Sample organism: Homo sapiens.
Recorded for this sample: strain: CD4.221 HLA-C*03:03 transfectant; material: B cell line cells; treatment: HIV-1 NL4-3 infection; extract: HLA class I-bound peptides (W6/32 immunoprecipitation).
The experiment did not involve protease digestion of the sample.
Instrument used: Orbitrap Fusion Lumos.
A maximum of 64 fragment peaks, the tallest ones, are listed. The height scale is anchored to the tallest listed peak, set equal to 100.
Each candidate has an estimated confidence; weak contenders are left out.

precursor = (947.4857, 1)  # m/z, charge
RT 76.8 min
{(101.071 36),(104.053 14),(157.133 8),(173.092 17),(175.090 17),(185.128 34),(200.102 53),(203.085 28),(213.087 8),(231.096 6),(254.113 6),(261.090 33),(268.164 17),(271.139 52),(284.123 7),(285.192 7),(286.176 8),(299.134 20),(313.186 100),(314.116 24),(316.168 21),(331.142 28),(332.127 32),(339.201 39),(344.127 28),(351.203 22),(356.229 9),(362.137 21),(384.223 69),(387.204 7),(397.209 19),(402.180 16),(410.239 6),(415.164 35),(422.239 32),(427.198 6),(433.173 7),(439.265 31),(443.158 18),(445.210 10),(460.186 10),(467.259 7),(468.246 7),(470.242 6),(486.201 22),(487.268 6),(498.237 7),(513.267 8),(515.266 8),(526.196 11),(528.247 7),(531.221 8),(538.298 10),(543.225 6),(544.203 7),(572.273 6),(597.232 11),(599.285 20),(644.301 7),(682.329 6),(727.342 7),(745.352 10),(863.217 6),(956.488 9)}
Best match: LAQAMETAL - 99%
Mods: none; Elemental formula: C40H70N10O14S; Calculated mass: 946.4794 Da; Error: -1.0 ppm; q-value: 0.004; Residues whose order the peaks leave open: L1-A2, A8-L9
Assigned peaks:
{(101.071 36) [imm. Q],(104.053 14) [imm. M],(157.133 8) [a2],(173.092 17) [n/a],(175.090 17) [n/a],(185.128 34) [b2],(200.102 53) [n/a],(203.085 28) [n/a],(213.087 8) [n/a],(231.096 6) [n/a],(254.113 6) [n/a],(261.090 33) [n/a],(268.164 17) [n/a],(271.139 52) [internal AQA],(284.123 7) [n/a],(285.192 7) [a3],(286.176 8) [y3-H2O],(299.134 20) [n/a],(313.186 100) [b3],(314.116 24) [internal AME-H2O],(316.168 21) [n/a],(331.142 28) [internal QAM],(332.127 32) [internal AME],(339.201 39) [n/a],(344.127 28) [internal MET-H2O],(351.203 22) [n/a],(356.229 9) [a4],(362.137 21) [internal MET],(384.223 69) [b4],(387.204 7) [n/a],(397.209 19) [n/a],(402.180 16) [internal AQAM],(410.239 6) [n/a],(415.164 35) [n/a],(422.239 32) [n/a],(427.198 6) [n/a],(433.173 7) [internal AMET],(439.265 31) [n/a],(443.158 18) [n/a],(445.210 10) [n/a],(460.186 10) [internal QAME],(467.259 7) [n/a],(468.246 7) [n/a],(470.242 6) [n/a],(486.201 22) [n/a],(487.268 6) [a5],(498.237 7) [b5-NH3],(513.267 8) [n/a],(515.266 8) [b5],(526.196 11) [n/a],(528.247 7) [n/a],(531.221 8) [n/a],(538.298 10) [n/a],(543.225 6) [n/a],(544.203 7) [n/a],(572.273 6) [n/a],(597.232 11) [n/a],(599.285 20) [n/a],(644.301 7) [b6],(682.329 6) [n/a],(727.342 7) [b7-H2O],(745.352 10) [b7],(863.217 6) [n/a],(956.488 9) [n/a]}